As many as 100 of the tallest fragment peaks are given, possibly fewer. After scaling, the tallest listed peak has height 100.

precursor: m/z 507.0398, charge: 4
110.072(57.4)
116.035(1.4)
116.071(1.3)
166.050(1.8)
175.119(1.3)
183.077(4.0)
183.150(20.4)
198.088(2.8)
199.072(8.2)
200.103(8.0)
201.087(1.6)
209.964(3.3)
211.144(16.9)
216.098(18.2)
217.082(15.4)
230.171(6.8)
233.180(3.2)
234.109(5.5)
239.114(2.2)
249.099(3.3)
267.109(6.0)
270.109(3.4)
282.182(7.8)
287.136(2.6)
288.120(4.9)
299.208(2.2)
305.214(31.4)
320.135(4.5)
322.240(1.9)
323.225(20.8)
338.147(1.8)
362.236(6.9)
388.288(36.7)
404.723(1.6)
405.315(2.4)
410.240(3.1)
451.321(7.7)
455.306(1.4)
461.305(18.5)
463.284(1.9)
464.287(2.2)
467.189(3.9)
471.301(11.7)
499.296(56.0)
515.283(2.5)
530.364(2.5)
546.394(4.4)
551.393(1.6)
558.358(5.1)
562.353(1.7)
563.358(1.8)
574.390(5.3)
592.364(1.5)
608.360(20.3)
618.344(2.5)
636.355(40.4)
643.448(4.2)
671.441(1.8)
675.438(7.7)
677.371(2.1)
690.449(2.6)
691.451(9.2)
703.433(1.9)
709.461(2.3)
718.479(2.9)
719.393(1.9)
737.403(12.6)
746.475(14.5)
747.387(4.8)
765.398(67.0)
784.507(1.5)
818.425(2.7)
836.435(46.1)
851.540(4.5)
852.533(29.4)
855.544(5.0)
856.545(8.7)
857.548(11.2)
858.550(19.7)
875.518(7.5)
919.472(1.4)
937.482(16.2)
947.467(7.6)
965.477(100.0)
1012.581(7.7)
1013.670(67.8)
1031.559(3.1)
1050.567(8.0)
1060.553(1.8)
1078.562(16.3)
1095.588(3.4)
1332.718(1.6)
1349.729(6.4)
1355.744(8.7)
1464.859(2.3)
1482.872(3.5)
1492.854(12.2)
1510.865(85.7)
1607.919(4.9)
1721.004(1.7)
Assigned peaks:
| m/z | ion |
|---|---|
| 234.109 | y2 |
| 515.283 | y5 |
| 362.236 | b1 |
| 499.296 | b2 |
| 636.355 | b3 |
| 765.398 | b4 |
| 836.435 | b5 |
| 965.477 | b6 |
| 1078.562 | b7 |
| 1510.865 | b8 |
| 1607.919 | b9 |
| 1721.004 | b10 |
| 216.098 | y2-H2O |
| 217.082 | y2-NH3 |
| 287.136 | y3-H2O |
| 288.120 | y3-NH3 |
| 618.344 | b3-H2O |
| 747.387 | b4-H2O |
| 818.425 | b5-H2O |
| 947.467 | b6-H2O |
| 1060.553 | b7-H2O |
| 1492.854 | b8-H2O |
| 471.301 | a2 |
| 608.360 | a3 |
| 737.403 | a4 |
| 937.482 | a6 |
| 1050.567 | a7 |
| 1482.872 | a8 |
| 183.077 | EA-H2O internal |
| 183.150 | PL-CO internal |
| 200.103 | AQ internal |
| 201.087 | EA internal |
| 211.144 | PL internal |
| 239.114 | HE-CO internal |
| 249.099 | HE-H2O internal |
| 267.109 | HE internal |
| 282.182 | PLA internal |
| 320.135 | HEA-H2O internal |
| 338.147 | HEA internal |
| 410.240 | PLAQ internal |
| 467.189 | HEAE internal |
| 530.364 | K[+304.2071]P internal |
| 546.394 | IK[+304.2071] internal |
| 643.448 | IK[+304.2071]P internal |
| 675.438 | EIK[+304.2071] internal |
| 746.475 | AEIK[+304.2071] internal |
| 110.072 | immonium H |
| 305.214 | tag ion |
Top candidate: [+304.2071]-GHHEAEIK[+304.2071]PLAQS
Confidence in the match: 0.55
Other possibilities: [+304.2071]-GHHEAELK[+304.2071]PLAQS (0.45)

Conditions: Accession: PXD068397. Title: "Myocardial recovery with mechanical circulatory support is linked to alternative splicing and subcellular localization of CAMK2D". The sample was taken from Homo sapiens. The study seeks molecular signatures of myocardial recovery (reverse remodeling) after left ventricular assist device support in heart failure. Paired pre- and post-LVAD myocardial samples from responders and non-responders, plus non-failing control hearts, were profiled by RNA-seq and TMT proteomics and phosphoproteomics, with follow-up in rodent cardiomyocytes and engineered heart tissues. Proteolytic enzyme: trypsin. Analysis was carried out on Q Exactive HF-X. Multiply charged fragments may be listed at their singly charged m/z, since the data were charge-deconvoluted.